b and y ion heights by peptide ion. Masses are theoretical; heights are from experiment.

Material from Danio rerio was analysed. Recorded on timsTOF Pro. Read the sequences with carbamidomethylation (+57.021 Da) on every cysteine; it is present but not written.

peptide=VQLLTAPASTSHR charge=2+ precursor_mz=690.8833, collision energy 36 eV
```text
  228.134(50%) "b2"
  341.218(84%) "b3"
  454.302(48%) "b4"
  755.379(100%) "y7"
  826.417(52%) "y8"
  927.464(36%) "y9"
  1040.548(18%) "y10"
  1153.632(18%) "y11"
```

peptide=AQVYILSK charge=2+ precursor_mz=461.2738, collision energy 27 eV
```text
  234.145(24%) "y2"
  299.171(19%) "b3"
  347.229(100%) "y3"
  460.313(80%) "y4"
  462.235(19%) "b4"
  623.376(52%) "y5"
  722.445(45%) "y6"
```

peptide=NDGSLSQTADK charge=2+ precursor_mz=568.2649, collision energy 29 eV
```text
  230.077(23%) "b2"
  262.140(14%) "y2"
  287.099(26%) "b3"
  333.177(17%) "y3"
  374.131(29%) "b4"
  434.225(24%) "y4"
  487.215(17%) "b5"
  562.283(36%) "y5"
  574.247(18%) "b6"
  649.315(100%) "y6"
  702.305(12%) "b7"
  762.399(19%) "y7"
  849.431(32%) "y8"
  906.453(38%) "y9"
  1021.480(16%) "y10"
```

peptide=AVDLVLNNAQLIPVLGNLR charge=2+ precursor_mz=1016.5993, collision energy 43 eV
```text
  286.140(44%) "b3"
  399.224(46%) "b4"
  459.267(38%) "y4"
  498.292(54%) "b5"
  611.376(88%) "b6"
  725.419(17%) "b7"
  768.473(96%) "y7"
  881.557(21%) "y8"
  1038.558(100%) "b10"
  1122.699(40%) "y10"
```

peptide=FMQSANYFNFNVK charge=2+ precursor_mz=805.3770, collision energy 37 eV
```text
  360.224(100%) "y3"
  407.175(53%) "b3"
  494.207(40%) "b4"
  507.293(57%) "y4"
  565.244(31%) "b5"
  621.336(40%) "y5"
  768.404(26%) "y6"
  842.350(35%) "b7"
  931.467(57%) "y7"
  989.419(30%) "b8"
  1045.510(77%) "y8"
  1116.547(13%) "y9"
  1203.579(16%) "y10"
  1331.638(16%) "y11"
```

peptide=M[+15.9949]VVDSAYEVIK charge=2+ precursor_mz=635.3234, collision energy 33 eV
```text
  247.111(70%) "b2"
  260.197(5%) "y2"
  346.180(100%) "b3"
  359.265(20%) "y3"
  461.206(27%) "b4"
  488.308(28%) "y4"
  619.276(16%) "b6"
  651.371(6%) "y5"
  722.408(19%) "y6"
  782.339(23%) "b7"
  809.440(5%) "y7"
  911.382(22%) "b8"
  924.467(29%) "y8"
  1010.450(5%) "b9"
  1023.536(44%) "y9"
  1122.604(10%) "y10"
```

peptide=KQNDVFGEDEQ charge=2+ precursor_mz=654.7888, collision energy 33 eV
```text
  257.161(72%) "b2"
  371.204(56%) "b3"
  391.146(72%) "y3"
  486.231(100%) "b4"
  520.189(11%) "y4"
  577.210(44%) "y5"
  585.299(55%) "b5"
  724.278(33%) "y6"
  732.367(45%) "b6"
  789.389(12%) "b7"
  823.347(24%) "y7"
  918.432(12%) "b8"
  1033.458(48%) "b9"
  1162.501(54%) "b10"
```

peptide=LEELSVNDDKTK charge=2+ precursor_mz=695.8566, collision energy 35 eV
```text
  243.134(44%) "b2"
  248.160(10%) "y2"
  372.177(100%) "b3"
  376.255(22%) "y3"
  485.261(24%) "b4"
  491.282(58%) "y4"
  572.293(11%) "b5"
  606.309(27%) "y5"
  671.361(10%) "b6"
  720.352(70%) "y6"
  785.404(7%) "b7"
  819.421(45%) "y7"
  900.431(2%) "b8"
  906.453(57%) "y8"
  1015.458(2%) "b9"
  1019.537(10%) "y9"
  1143.553(2%) "b10"
  1148.579(15%) "y10"
  1244.600(4%) "b11"
  1277.622(6%) "y11"
```

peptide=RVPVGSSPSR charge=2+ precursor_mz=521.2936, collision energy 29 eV
```text
  359.204(79%) "y3"
  446.236(32%) "y4"
  452.298(12%) "b4"
  509.319(54%) "b5"
  590.289(78%) "y6"
  596.352(51%) "b6"
  683.383(71%) "b7"
  689.358(100%) "y7"
  780.436(12%) "b8"
  786.410(63%) "y8"
  867.468(12%) "b9"
  885.479(45%) "y9"
```

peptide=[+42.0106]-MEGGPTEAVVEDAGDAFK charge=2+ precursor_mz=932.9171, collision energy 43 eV
```text
  294.181(60%) "y2"
  303.101(29%) "b2"
  360.122(39%) "b3"
  365.218(37%) "y3"
  417.144(99%) "b4"
  480.245(37%) "y4"
  514.197(54%) "b5"
  537.267(93%) "y5"
  608.304(86%) "y6"
  615.244(34%) "b6"
  723.331(36%) "y7"
  744.287(11%) "b7"
  815.324(68%) "b8"
  852.373(100%) "y8"
  914.392(44%) "b9"
  951.442(66%) "y9"
  1013.461(28%) "b10"
  1050.510(27%) "y10"
  1121.547(53%) "y11"
  1250.590(10%) "y12"
  1351.638(11%) "y13"
```

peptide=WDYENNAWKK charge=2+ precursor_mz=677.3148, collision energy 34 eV
```text
  275.208(35%) "y2"
  302.114(100%) "b2"
  461.287(57%) "y3"
  465.177(37%) "b3"
  532.324(21%) "y4"
  594.219(23%) "b4"
  646.367(19%) "y5"
  708.262(19%) "b5"
  760.410(40%) "y6"
  889.453(25%) "y7"
  893.342(43%) "b7"
  1052.516(24%) "y8"
  1167.543(16%) "y9"
```

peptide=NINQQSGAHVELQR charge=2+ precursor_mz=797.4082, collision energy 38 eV
```text
  228.134(50%) "b2"
  303.178(42%) "y2"
  342.177(57%) "b3"
  416.262(37%) "y3"
  470.236(73%) "b4"
  545.304(97%) "y4"
  598.294(41%) "b5"
  644.373(100%) "y5"
  685.326(87%) "b6"
  742.348(35%) "b7"
  781.432(77%) "y6"
  813.385(23%) "b8"
  852.469(39%) "y7"
  909.490(69%) "y8"
  950.444(10%) "b9"
  996.522(67%) "y9"
  1049.512(25%) "b10"
  1124.581(37%) "y10"
  1178.555(21%) "b11"
  1252.639(69%) "y11"
  1291.639(21%) "b12"
  1366.682(21%) "y12"
```